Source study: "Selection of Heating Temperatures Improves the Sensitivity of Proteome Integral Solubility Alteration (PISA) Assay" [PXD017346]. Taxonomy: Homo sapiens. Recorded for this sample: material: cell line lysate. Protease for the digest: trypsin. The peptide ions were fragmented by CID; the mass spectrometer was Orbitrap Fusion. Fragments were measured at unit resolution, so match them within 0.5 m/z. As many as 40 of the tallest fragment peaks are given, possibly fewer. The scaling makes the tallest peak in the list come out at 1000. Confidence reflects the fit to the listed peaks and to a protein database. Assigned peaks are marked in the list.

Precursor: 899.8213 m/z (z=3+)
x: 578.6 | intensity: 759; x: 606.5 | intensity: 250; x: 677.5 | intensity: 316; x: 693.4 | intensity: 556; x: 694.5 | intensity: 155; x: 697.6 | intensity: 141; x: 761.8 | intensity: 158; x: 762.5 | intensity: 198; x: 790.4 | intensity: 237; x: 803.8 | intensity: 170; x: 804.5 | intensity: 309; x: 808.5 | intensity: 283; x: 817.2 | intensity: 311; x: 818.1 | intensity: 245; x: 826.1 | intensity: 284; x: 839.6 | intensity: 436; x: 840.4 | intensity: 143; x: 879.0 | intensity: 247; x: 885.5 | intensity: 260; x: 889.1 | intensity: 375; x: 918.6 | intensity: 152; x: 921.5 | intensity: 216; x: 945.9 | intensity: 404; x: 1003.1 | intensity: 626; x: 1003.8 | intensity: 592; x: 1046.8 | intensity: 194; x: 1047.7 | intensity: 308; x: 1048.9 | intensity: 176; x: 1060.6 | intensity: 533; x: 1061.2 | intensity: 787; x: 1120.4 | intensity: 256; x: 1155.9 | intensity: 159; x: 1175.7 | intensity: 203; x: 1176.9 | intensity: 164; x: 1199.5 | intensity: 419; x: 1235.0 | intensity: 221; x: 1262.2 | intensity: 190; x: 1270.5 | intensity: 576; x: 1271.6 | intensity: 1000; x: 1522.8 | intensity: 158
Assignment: no confident match